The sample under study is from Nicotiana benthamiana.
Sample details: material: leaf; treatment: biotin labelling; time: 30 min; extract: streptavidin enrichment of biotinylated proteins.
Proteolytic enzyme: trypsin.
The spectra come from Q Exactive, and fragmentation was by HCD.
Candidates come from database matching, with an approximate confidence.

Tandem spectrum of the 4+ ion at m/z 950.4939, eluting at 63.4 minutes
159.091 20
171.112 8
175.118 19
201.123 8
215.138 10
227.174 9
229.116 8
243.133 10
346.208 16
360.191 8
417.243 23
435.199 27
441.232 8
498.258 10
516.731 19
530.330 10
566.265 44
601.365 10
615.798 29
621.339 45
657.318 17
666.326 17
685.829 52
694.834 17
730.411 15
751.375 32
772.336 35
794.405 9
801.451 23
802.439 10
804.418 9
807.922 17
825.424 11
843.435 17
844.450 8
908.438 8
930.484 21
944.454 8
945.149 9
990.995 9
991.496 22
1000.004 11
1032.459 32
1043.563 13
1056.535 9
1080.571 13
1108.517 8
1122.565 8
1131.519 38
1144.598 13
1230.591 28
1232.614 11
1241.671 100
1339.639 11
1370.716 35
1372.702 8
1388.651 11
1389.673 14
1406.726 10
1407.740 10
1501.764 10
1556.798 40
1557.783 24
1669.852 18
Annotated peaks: W immonium at 159.091, int(GL) at 171.112, int(VT) at 201.123, int(TI) at 215.138, int(LL) at 227.174, int(LE) at 243.133, y3 at 346.208, int(PYV) at 360.191, y4 at 417.243, b8 2+ at 435.199, int(EPTL) at 441.232, b9 2+ at 516.731, y5 at 530.330, b10 2+ at 566.265, y6 at 601.365, b11 2+ at 615.798, y12 2+ at 621.339, b6 at 657.318, b12 2+ at 666.326, b13-H2O 2+ at 685.829, b13 2+ at 694.834, y7 at 730.411, b14 2+ at 751.375, b7 at 772.336, y8 at 801.451, b15 2+ at 807.922, b16 2+ at 843.435, y9 at 930.484, b19-H2O 2+ at 1000.004, b9 at 1032.459, y10 at 1043.563, b20-H2O 2+ at 1056.535, b10 at 1131.519, b11 at 1230.591, y12 at 1241.671, y13 at 1370.716, b13 at 1388.651, b14 at 1501.764, y14 at 1556.798, y15 at 1669.852
Likeliest peptide: RPASNMDPYVVTGLLAETTILWEPTLEAEALAAQK (very strong, 99%)
Mods: none
Precursor error: -2.2 ppm
Share of listed intensity explained: 77%
Precursor neutral mass: 3797.946 Da
Order not shown by the fragments: R1-M6, E17-I20, P24-T25, A33-K35